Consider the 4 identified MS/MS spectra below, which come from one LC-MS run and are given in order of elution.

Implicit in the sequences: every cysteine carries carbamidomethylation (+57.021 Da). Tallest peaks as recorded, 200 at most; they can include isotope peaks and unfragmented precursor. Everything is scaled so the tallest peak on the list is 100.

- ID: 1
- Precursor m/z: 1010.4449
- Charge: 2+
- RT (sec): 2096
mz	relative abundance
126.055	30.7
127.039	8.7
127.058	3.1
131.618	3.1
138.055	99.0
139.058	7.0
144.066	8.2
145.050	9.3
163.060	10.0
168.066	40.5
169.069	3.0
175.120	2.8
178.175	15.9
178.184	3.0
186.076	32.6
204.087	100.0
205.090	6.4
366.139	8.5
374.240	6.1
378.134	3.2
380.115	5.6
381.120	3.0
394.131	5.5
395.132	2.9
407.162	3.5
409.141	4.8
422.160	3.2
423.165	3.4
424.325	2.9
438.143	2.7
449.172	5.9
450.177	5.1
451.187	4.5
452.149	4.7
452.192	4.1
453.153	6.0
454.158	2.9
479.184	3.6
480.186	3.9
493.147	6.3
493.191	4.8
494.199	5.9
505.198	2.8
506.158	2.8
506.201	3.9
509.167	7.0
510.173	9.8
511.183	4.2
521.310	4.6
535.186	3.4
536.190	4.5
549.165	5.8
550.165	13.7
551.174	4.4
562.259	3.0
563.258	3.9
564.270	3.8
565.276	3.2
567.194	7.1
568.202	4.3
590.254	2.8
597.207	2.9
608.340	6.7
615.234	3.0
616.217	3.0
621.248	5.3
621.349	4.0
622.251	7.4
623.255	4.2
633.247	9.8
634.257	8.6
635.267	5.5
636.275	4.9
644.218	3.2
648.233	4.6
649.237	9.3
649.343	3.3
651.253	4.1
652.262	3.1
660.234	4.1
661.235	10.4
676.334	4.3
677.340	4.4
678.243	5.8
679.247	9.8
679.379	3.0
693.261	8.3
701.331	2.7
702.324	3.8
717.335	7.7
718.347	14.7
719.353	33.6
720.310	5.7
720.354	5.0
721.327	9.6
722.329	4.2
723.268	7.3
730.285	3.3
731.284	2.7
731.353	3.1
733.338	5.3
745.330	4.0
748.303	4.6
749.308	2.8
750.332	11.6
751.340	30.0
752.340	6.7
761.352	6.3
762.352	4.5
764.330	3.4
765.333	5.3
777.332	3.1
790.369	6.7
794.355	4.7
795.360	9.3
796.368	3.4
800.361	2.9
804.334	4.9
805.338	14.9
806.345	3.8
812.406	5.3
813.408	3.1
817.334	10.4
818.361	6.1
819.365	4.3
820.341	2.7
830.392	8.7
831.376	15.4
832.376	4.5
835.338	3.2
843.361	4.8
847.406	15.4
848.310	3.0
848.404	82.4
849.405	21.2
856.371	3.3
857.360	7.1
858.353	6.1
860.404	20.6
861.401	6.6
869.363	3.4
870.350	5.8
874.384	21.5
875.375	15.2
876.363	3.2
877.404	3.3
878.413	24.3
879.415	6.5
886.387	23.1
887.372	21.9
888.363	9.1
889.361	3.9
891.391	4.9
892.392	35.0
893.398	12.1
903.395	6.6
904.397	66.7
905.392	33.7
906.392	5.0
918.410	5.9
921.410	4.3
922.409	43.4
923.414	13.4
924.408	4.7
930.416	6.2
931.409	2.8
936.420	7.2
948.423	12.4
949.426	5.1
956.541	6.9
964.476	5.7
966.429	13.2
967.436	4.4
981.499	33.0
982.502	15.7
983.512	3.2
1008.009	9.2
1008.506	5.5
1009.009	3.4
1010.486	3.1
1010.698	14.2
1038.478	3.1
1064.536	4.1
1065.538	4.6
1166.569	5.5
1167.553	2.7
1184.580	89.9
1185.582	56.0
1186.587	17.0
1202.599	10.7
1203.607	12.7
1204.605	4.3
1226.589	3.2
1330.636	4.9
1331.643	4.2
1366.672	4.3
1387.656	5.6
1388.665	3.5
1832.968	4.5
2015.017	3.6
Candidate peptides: {"STN[Glycan:HexNAc2Hex3Fuc1]ASFNIK": "90%"}
What each peak is:
* 374.24 = y3
* 521.31 = y4
* 608.34 = y5
* 818.36 = b8-17
* 138.06 = HexNAc fragment
* 144.07 = HexNAc fragment
* 168.07 = HexNAc-2H2O
* 186.08 = HexNAc-H2O
* 204.09 = HexNAc
* 366.14 = HexHexNAc
* 981.50 = Y0
* 1184.58 = Y1
* 1330.64 = Y1+Fuc
* 1387.66 = Y2
* 139.06 = HexNAc fragment+i
* 169.07 = HexNAc-2H2O+i
* 205.09 = HexNAc+i
* 819.37 = b8-17+i
* 982.50 = Y0+i
* 983.51 = Y0+2i
* 1185.58 = Y1+i
* 1186.59 = Y1+2i
* 1331.64 = Y1+Fuc+i
* 1388.67 = Y2+i

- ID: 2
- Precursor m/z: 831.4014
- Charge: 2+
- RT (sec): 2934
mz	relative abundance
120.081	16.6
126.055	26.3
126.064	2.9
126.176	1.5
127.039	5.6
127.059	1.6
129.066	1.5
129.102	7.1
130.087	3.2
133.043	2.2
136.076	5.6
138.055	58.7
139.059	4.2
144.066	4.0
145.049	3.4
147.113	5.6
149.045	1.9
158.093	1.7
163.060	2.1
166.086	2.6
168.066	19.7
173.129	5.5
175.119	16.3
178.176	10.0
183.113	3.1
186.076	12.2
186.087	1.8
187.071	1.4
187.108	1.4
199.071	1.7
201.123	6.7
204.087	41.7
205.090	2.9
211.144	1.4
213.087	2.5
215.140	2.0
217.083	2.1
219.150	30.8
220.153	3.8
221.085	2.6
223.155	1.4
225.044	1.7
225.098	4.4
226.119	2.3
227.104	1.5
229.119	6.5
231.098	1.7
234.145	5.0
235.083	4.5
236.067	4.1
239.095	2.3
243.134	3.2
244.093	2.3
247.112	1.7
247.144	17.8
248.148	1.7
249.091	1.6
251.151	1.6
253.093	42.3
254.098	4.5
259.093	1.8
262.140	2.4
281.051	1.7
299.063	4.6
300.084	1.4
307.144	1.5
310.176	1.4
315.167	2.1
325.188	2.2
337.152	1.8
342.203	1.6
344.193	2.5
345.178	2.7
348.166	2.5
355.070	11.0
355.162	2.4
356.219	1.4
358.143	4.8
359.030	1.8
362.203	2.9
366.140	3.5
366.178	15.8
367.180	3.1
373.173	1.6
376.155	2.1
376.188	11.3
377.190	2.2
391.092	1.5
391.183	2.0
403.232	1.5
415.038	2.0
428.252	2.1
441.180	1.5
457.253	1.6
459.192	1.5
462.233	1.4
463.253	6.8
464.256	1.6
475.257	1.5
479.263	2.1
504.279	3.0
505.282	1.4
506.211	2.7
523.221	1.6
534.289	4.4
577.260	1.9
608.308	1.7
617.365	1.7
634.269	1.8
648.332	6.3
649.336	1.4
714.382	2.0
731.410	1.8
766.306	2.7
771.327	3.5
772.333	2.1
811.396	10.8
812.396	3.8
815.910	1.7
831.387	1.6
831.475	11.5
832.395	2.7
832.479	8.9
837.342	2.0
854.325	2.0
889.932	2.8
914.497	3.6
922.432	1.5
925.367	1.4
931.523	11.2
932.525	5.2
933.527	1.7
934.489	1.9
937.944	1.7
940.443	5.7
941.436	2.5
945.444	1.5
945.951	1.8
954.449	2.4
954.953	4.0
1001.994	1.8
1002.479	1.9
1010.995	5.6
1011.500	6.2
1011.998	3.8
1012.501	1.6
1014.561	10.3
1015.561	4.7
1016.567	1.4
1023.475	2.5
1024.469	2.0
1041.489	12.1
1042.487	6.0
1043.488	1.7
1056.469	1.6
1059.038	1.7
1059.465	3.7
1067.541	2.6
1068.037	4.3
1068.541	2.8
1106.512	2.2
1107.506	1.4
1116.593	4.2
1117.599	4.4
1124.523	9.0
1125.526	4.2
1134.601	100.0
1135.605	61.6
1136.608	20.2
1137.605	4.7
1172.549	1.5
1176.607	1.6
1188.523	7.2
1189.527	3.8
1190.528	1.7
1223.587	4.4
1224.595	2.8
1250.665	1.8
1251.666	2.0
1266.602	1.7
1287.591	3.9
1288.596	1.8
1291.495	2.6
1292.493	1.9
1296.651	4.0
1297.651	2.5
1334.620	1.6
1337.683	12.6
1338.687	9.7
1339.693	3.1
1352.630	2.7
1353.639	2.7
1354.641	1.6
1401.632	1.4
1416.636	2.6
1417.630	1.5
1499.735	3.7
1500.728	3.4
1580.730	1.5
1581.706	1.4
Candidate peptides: {"SIN[Glycan:HexNAc2Hex2]LTLDR": "90%"}
What each peak is:
* 175.12 = y1
* 504.28 = y4
* 201.12 = b2
* 315.17 = b3
* 428.25 = b4
* 714.38 = y6-17
* 183.11 = b2-18
* 173.13 = a2
* 138.06 = HexNAc fragment
* 144.07 = HexNAc fragment
* 168.07 = HexNAc-2H2O
* 186.08 = HexNAc-H2O
* 204.09 = HexNAc
* 366.14 = HexHexNAc
* 931.52 = Y0
* 1134.60 = Y1
* 1337.68 = Y2
* 1499.74 = Y3
* 215.14 = int(LT)
* 229.12 = int(LD)
* 139.06 = HexNAc fragment+i
* 205.09 = HexNAc+i
* 505.28 = y4+i
* 932.53 = Y0+i
* 933.53 = Y0+2i
* 1135.61 = Y1+i
* 1136.61 = Y1+2i
* 1137.61 = Y1+3i
* 1338.69 = Y2+i
* 1339.69 = Y2+2i
* 1500.73 = Y3+i

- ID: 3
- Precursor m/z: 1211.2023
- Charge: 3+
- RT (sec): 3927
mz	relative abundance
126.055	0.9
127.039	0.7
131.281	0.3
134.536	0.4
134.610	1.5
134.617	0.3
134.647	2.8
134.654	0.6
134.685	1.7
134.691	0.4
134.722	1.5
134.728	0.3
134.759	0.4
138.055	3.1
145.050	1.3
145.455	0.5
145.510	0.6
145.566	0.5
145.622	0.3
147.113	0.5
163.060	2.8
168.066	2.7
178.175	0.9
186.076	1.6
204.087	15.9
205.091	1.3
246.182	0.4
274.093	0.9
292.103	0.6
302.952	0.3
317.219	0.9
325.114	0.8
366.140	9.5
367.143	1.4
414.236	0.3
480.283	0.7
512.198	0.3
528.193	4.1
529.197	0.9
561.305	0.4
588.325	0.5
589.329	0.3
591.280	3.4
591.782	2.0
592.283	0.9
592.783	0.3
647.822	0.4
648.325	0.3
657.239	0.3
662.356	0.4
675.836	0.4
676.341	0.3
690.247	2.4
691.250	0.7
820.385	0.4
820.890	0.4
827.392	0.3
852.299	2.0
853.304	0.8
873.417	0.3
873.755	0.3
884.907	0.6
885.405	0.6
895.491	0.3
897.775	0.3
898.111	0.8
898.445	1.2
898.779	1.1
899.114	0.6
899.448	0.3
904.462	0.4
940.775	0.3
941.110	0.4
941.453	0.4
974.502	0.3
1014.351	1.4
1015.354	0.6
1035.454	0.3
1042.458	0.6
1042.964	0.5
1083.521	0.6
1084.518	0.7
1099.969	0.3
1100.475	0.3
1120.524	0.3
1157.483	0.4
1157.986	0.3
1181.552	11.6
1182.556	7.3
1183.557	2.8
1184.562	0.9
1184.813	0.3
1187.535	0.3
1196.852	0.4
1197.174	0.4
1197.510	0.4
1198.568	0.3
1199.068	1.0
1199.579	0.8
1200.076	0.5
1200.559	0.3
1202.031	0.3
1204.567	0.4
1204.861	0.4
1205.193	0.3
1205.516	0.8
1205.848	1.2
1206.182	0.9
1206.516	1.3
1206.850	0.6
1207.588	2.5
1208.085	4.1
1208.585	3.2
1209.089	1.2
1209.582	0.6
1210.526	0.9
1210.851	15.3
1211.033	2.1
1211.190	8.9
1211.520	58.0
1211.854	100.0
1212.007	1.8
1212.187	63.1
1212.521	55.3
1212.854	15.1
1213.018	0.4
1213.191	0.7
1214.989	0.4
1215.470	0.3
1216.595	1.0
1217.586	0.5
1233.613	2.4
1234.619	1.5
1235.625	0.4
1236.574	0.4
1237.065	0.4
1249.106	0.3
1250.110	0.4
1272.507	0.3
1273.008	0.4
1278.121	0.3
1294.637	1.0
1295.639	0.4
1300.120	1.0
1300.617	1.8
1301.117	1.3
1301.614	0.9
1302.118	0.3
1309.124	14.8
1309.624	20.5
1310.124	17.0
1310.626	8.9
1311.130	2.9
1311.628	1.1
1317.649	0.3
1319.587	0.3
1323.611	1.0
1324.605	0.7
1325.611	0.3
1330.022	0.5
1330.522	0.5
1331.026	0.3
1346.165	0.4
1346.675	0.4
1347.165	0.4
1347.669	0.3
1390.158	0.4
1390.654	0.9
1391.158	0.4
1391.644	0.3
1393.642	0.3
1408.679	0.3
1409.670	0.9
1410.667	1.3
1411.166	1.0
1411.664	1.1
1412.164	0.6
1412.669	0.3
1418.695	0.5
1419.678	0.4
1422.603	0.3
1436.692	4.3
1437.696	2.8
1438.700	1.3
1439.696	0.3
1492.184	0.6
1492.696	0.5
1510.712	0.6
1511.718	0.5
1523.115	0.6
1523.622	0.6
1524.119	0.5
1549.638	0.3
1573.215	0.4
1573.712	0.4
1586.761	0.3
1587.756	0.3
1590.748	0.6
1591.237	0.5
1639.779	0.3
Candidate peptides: {"ATQLFTN[Glycan:HexNAc2Hex5]QTDIPNM[Oxidation]EDVYAVK selected as M+1": "90%"}
What each peak is:
* 147.11 = y1
* 246.18 = y2
* 317.22 = y3
* 480.28 = y4
* 1181.55 = y10
* 591.28 = y10(2+)
* 1294.64 = y11
* 647.82 = y11(2+)
* 1409.67 = y12
* 1510.71 = y13
* 414.24 = b4
* 561.31 = b5
* 662.36 = b6
* 904.46 = b8
* 1233.61 = b11
* 1216.60 = b11-17
* 138.06 = HexNAc fragment
* 168.07 = HexNAc-2H2O
* 186.08 = HexNAc-H2O
* 204.09 = HexNAc
* 366.14 = HexHexNAc
* 528.19 = Hex2HexNAc
* 940.78 = Y2(3+)
* 1207.59 = Y0(2+)
* 1309.12 = Y1(2+)
* 1410.67 = Y2(2+)
* 205.09 = HexNAc+i
* 367.14 = HexHexNAc+i
* 529.20 = Hex2HexNAc+i
* 591.78 = y10(2+)+i
* 592.28 = y10(2+)+2i
* 592.78 = y10(2+)+3i
* 648.33 = y11(2+)+i
* 941.11 = Y2(3+)+i
* 1182.56 = y10+i
* 1183.56 = y10+2i
* 1184.56 = y10+3i
* 1208.09 = Y0(2+)+i
* 1208.59 = Y0(2+)+2i
* 1209.09 = Y0(2+)+3i
* 1234.62 = b11+i
* 1235.63 = b11+2i
* 1295.64 = y11+i
* 1309.62 = Y1(2+)+i
* 1310.12 = Y1(2+)+2i
* 1310.63 = Y1(2+)+3i
* 1411.17 = Y2(2+)+i
* 1411.66 = Y2(2+)+2i
* 1412.16 = Y2(2+)+3i
* 1511.72 = y13+i

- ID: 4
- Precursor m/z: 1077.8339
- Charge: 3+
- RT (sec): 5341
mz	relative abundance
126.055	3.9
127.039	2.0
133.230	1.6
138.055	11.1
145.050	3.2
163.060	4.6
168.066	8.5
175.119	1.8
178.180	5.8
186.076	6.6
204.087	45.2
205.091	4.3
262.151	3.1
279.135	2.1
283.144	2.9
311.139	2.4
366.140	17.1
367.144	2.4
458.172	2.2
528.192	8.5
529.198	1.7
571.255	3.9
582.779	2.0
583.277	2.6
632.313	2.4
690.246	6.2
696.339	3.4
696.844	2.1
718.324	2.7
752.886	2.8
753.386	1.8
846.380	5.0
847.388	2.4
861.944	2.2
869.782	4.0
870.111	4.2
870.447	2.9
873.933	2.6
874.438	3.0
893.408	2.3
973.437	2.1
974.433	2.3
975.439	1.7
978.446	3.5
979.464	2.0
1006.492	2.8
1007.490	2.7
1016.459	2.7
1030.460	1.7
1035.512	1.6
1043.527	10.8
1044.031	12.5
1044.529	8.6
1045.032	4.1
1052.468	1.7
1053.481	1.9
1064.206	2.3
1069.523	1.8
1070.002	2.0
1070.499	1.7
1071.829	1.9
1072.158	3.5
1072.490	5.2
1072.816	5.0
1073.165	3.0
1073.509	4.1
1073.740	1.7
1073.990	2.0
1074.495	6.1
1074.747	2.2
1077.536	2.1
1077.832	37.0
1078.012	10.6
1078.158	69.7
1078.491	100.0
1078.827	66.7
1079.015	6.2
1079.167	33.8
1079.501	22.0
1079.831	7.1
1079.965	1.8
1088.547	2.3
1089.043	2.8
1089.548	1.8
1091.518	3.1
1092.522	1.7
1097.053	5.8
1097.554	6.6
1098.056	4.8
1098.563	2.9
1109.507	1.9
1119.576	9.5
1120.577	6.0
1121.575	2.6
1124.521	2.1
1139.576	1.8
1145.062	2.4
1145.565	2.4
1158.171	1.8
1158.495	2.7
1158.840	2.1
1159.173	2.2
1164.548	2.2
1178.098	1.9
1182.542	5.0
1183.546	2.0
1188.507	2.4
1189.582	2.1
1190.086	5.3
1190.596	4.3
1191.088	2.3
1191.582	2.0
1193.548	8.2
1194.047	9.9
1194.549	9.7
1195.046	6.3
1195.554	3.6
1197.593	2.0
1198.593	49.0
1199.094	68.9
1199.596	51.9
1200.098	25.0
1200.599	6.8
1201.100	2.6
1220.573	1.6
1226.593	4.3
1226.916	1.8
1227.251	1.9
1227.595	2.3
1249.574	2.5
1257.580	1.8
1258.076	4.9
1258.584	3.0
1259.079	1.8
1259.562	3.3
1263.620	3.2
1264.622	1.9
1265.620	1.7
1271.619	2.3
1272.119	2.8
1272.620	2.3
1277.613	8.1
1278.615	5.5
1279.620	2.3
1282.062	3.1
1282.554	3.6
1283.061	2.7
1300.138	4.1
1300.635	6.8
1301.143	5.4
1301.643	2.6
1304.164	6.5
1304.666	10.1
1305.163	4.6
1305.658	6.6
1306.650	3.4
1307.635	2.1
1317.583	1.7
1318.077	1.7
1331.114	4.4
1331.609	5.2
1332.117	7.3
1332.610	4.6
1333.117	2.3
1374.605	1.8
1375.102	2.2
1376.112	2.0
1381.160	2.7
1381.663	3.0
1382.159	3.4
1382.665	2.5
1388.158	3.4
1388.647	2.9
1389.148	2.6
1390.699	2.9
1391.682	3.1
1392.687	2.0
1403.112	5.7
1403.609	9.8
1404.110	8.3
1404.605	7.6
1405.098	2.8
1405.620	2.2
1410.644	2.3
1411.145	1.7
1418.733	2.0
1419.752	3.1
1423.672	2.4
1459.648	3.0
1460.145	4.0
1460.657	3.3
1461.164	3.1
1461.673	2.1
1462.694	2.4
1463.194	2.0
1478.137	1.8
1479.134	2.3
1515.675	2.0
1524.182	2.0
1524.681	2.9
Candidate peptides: {"FYPEDLQLIWLENGN[Glycan:HexNAc2Hex3Fuc1]VSR": "90%"}
What each peak is:
* 175.12 = y1
* 262.15 = y2
* 311.14 = b2
* 893.41 = b7
* 1006.49 = b8
* 1119.58 = b9
* 1418.73 = b11
* 283.14 = a2
* 138.06 = HexNAc fragment
* 168.07 = HexNAc-2H2O
* 186.08 = HexNAc-H2O
* 204.09 = HexNAc
* 366.14 = HexHexNAc
* 528.19 = Hex2HexNAc
* 1097.05 = Y0(2+)
* 1198.59 = Y1(2+)
* 1271.62 = Y1+Fuc(2+)
* 1300.14 = Y2(2+)
* 1381.16 = Y3(2+)
* 1077.83 = prec(3+)
* 583.28 = int(PEDLQ)
* 205.09 = HexNAc+i
* 367.14 = HexHexNAc+i
* 529.20 = Hex2HexNAc+i
* 1007.49 = b8+i
* 1078.16 = prec(3+)+i
* 1078.49 = prec(3+)+2i
* 1078.83 = prec(3+)+3i
* 1097.55 = Y0(2+)+i
* 1098.06 = Y0(2+)+2i
* 1098.56 = Y0(2+)+3i
* 1120.58 = b9+i
* 1121.58 = b9+2i
* 1199.09 = Y1(2+)+i
* 1199.60 = Y1(2+)+2i
* 1200.10 = Y1(2+)+3i
* 1272.12 = Y1+Fuc(2+)+i
* 1272.62 = Y1+Fuc(2+)+2i
* 1300.64 = Y2(2+)+i
* 1301.14 = Y2(2+)+2i
* 1301.64 = Y2(2+)+3i
* 1381.66 = Y3(2+)+i
* 1382.16 = Y3(2+)+2i
* 1382.67 = Y3(2+)+3i

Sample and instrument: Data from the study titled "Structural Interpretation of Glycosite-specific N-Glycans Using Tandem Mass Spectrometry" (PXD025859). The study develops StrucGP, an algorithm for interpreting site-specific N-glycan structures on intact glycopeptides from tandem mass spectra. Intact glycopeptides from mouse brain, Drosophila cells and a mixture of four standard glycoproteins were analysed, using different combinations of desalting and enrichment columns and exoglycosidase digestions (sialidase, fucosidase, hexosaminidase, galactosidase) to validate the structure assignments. Proteins reduced (DTT), alkylated (iodoacetamide), trypsin digested twice, desalted on C18/HLB; intact glycopeptides enriched by Oasis MAX and/or ZIC-HILIC in different orders; some treated with exoglycosidases; LC-MS/MS on Orbitrap Fusion Lumos with stepped collision energy. Recorded for this sample: organism: Mus musculus; material: brain; treatment: hexosaminidase. The proteins underwent trypsin digestion. The instrument was Orbitrap Fusion Lumos, and the fragmentation method was HCD.